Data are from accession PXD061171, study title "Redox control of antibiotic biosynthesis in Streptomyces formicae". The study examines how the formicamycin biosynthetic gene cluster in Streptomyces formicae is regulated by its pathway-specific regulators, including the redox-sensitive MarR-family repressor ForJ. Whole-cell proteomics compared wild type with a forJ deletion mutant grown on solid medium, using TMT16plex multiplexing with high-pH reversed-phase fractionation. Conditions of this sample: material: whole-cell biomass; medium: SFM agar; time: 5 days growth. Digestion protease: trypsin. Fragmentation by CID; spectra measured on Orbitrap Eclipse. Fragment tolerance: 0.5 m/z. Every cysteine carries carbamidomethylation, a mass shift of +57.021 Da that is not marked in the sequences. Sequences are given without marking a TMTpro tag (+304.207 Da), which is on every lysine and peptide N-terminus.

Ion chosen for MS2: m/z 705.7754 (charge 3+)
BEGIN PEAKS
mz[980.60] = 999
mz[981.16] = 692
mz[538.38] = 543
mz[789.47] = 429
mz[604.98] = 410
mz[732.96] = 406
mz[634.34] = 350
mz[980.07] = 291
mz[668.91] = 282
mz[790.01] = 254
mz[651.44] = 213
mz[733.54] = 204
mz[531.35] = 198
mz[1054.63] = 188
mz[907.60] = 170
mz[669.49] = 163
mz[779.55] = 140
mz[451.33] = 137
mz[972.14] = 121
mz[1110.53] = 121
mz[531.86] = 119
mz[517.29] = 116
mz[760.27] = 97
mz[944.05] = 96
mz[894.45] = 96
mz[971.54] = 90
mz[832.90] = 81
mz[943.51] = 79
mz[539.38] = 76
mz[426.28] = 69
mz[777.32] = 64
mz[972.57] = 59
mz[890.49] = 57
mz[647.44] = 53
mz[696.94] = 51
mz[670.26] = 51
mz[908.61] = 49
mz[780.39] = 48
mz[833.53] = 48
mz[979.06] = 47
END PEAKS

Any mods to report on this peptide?
No, nothing to report.

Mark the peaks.
451.33 = y1 +K, 538.38 = y2 +S, 651.44 = y3 +I, 779.55 = y4 +Q, 907.60 = y5 +Q, 1054.63 = y6 +F, 426.28 = b2²⁺ +KN, 531.35 = b4²⁺ +PL, 604.98 = b5²⁺ +F, 668.91 = b6²⁺ +Q, 732.96 = b7²⁺ +Q, 789.47 = b8²⁺ +I, 832.90 = b9²⁺ +S, 890.49 = y5-NH3, 539.38 = y2 M+1, 780.39 = y4 M+1, 908.61 = y5 M+1

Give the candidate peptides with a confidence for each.
#1 KNPLFQQISK: 0.99

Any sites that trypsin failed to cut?
Missed after K1; count 1.

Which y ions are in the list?
y1, y2, y3, y4, y5 and y6.

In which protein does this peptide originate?
Polyketide cyclase (KY5_6658, A0A291QJJ2), residues 67 to 76.